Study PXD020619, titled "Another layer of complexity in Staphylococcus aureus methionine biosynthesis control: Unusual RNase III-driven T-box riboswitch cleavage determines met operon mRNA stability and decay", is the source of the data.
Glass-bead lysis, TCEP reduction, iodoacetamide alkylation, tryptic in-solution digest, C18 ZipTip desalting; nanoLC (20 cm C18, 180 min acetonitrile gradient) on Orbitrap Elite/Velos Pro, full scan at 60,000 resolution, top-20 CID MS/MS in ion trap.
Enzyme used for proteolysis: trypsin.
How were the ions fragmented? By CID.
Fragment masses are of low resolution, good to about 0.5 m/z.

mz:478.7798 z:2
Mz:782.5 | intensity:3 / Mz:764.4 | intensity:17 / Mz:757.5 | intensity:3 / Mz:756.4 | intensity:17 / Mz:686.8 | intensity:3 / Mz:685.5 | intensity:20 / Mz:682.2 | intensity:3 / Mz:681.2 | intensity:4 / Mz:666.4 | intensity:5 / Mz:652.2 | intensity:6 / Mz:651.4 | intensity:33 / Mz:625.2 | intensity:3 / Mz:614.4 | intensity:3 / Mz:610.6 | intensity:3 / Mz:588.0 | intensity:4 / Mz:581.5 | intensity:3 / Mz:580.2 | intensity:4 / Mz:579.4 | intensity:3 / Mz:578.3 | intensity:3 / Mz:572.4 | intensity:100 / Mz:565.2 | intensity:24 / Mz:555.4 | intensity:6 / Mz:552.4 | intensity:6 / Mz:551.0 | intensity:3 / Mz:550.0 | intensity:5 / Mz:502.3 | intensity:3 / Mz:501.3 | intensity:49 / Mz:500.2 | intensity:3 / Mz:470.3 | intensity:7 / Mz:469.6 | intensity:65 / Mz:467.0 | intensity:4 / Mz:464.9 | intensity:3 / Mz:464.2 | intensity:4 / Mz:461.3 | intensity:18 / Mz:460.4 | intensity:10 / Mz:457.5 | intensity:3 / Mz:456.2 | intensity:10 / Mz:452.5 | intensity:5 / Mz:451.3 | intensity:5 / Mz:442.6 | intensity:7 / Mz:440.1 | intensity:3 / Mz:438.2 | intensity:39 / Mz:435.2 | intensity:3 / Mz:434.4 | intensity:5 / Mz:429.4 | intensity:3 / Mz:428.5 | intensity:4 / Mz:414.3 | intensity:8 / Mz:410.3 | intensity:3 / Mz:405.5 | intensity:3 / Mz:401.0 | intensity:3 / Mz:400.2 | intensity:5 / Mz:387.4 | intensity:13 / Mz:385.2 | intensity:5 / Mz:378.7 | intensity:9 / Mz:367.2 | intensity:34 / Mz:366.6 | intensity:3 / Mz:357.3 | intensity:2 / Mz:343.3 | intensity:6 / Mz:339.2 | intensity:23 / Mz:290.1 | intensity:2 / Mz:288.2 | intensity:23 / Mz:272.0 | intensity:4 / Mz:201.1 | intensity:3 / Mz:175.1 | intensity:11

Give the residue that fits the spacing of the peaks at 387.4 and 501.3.
Spacing 113.9 -> asparagine (N), residue mass 114.0.

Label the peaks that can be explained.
{"y(1) +R": 175.1, "y(2) +I": 288.2, "y(3) +V": 387.4, "y(4) +N": 501.3, "y(5) +A": 572.4, "y(6) +L": 685.5, "y(7) +A": 756.4, "y(7)^2": 378.7, "y(8)^2 +A": 414.3, "b(2) +EA": 201.1, "b(4) +AL": 385.2, "b(5) +A": 456.2, "b(8) +NVI": 782.5, "b(4)-H2O": 367.2, "b(5)-H2O": 438.2, "b(6)-H2O": 552.4, "b(7)-H2O": 651.4, "b(8)-H2O": 764.4, "precursor-H2O^2": 469.6, "y(4) iso1": 502.3, "y(7) iso1": 757.5}

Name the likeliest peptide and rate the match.
1. EAALANVIR (prob. 99%)

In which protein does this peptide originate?
Putative cysteine ligase BshC (bshC, A6QG77), residues 51 to 59.